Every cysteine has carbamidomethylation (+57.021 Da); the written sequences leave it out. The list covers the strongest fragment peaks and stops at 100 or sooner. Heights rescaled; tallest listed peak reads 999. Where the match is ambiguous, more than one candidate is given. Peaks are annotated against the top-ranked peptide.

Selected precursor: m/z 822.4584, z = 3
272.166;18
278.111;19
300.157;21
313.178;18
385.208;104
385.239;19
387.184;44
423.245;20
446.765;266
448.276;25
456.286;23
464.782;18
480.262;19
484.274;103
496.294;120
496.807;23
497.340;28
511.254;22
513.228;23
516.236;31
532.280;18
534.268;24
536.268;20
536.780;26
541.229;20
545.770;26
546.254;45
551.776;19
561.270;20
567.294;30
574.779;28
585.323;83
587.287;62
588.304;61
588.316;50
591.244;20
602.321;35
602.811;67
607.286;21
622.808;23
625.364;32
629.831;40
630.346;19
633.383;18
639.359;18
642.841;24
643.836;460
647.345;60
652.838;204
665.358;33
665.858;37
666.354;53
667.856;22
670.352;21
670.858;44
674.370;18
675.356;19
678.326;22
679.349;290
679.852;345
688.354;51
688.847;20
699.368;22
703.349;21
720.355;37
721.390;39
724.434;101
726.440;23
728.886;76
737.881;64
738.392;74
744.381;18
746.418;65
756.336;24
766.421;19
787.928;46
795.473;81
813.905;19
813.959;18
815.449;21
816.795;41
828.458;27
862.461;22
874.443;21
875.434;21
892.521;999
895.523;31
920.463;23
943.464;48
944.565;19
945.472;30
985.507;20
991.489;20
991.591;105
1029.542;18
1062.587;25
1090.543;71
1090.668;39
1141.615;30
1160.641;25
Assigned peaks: 300.157 -> internal AEV; 385.208 -> b4; 446.765 -> y8++; 484.274 -> b5; 496.294 -> y9++; 534.268 -> internal PAVEH; 536.780 -> b10-H2O++; 545.770 -> b10++; 585.323 -> b6; 602.321 -> b11++; 625.364 -> y5; 643.836 -> b12-H2O++; 647.345 -> internal PAVEHL; 652.838 -> b12++; 679.349 -> b13-H2O++; 679.852 -> b13-NH3++; 688.354 -> b13++; 724.434 -> y6; 728.886 -> b14-H2O++; 737.881 -> b14++; 795.473 -> y7; 816.795 -> p-NH3+++; 828.458 -> b8; 862.461 -> b17-H2O++; 892.521 -> y8; 943.464 -> b9; 991.591 -> y9; 1090.543 -> b10; 1090.668 -> y10
Best match: ALAEVTKDDFLTAVVPAVEHLVK (confident, 99%)
Formula: C113H185N27O34 | Calculated mass: 2464.3577 Da | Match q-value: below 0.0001 | Observed mass: 2464.353 Da | Order taken from the database: A1-E4, K7-D8, E19-K23

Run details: Source species: Flavobacterium sp. F52. Conditions of this sample: strain: DSM2064 (UW101); material: whole cells; medium: minimal A medium with xyloglucan. The protease here was trypsin. The measurements were made on Orbitrap Fusion.